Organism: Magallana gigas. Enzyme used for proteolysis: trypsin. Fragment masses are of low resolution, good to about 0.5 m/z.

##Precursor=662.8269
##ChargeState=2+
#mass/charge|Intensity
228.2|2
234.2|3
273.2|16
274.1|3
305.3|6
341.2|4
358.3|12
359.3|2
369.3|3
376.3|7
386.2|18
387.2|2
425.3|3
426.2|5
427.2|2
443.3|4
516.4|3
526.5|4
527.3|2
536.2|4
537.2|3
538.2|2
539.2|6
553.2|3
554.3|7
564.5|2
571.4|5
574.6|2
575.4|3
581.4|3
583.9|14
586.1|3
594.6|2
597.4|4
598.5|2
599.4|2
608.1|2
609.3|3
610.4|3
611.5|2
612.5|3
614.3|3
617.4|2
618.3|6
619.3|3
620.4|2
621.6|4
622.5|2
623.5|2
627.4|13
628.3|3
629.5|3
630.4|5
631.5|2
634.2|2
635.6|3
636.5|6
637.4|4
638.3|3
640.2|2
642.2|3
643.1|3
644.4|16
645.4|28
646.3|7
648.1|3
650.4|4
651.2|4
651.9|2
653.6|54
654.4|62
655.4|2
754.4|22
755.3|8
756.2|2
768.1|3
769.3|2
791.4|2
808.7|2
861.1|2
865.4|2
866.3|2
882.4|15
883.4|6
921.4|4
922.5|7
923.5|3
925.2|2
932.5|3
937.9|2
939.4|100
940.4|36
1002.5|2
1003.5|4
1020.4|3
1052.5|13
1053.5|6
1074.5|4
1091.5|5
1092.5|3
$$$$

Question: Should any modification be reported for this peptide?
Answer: No modification to report.

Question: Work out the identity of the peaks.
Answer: 234.2 y2+, 305.3 y3+, 376.3 y4+, 539.2 y5+, 754.4 y7+, 882.4 y8+, 939.4 y9+, 1052.5 y10+, 583.9 y11++, 273.2 b3+, 386.2 b4+, 443.3 b5+, 571.4 b6+, 1020.4 b10+, 1091.5 b11+, 865.4 y8-NH3+, 922.5 y9-NH3+, 369.3 b4-NH3+, 425.3 b5-H2O+, 426.2 b5-NH3+, 553.2 b6-H2O+, 554.3 b6-NH3+, 932.5 b9-NH3+, 1003.5 b10-NH3+, 1074.5 b11-NH3+, 644.4 a7+, 358.3 a4+ or y4-H2O+, 387.2 b4+ iso1, 427.2 b5-NH3+ iso1, 755.3 y7+ iso1, 883.4 y8+ iso1, 923.5 y9-NH3+ iso1, 940.4 y9+ iso1, 1053.5 y10+ iso1, 1092.5 b11+ iso1

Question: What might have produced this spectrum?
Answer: {"TGNIGQTNYAASK": 0.99}

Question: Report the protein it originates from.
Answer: (3R)-3-hydroxyacyl-CoA dehydrogenase (A0A8W8KWT0), residues 146 to 158.

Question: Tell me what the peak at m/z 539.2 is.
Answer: m/z 539.2 corresponds to y5+, i.e. the last 5 residues (YAASK), charge 1+.

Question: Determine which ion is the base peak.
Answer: What appears at m/z 939.4 is y9+, namely the last 9 residues (GQTNYAASK), charge 1+.